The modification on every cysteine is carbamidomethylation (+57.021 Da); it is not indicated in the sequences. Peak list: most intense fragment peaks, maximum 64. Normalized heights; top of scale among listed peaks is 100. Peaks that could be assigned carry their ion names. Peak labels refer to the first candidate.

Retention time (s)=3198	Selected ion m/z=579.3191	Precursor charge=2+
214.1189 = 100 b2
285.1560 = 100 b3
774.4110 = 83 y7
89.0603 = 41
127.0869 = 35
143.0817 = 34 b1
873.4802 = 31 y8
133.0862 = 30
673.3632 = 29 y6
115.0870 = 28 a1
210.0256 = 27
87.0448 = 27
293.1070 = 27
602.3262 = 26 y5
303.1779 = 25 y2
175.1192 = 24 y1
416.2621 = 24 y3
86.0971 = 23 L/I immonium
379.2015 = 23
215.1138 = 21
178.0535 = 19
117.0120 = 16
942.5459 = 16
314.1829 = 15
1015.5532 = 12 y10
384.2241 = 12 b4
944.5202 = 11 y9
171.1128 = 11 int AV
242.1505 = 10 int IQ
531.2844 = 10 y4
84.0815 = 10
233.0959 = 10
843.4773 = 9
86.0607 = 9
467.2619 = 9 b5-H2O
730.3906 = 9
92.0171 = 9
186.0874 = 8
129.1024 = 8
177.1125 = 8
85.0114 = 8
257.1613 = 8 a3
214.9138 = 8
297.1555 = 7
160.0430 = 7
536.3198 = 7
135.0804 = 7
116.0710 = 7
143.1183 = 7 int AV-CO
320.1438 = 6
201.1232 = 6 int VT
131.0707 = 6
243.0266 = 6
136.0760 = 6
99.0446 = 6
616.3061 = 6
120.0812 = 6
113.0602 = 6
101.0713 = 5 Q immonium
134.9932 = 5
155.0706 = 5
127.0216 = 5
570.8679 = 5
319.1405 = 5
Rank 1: (+43.01)-VAAVTAADIQR (very likely)
Mods: carbamylation on the N-terminus
Theoretical neutral mass: 1156.6200 Da
Error: +3.1 ppm
Bond coverage: 10 of 10
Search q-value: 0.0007
Source protein: Putative Peptidase M16 (NITINOP_1496, A0A0S4KQ42)
Residues: 489-499
Order not fixed by the main ion series: none

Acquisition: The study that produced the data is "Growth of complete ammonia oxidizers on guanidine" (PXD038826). The sample was taken from Candidatus Nitrospira inopinata. Proteomics of the comammox bacterium Nitrospira inopinata grown on guanidine or ammonium as sole substrate. The design compares protein expression between the two substrate treatments, with replicate cultures. Digestion: trypsin. The mass spectrometer used was Q Exactive HF, with HCD as the fragmentation method.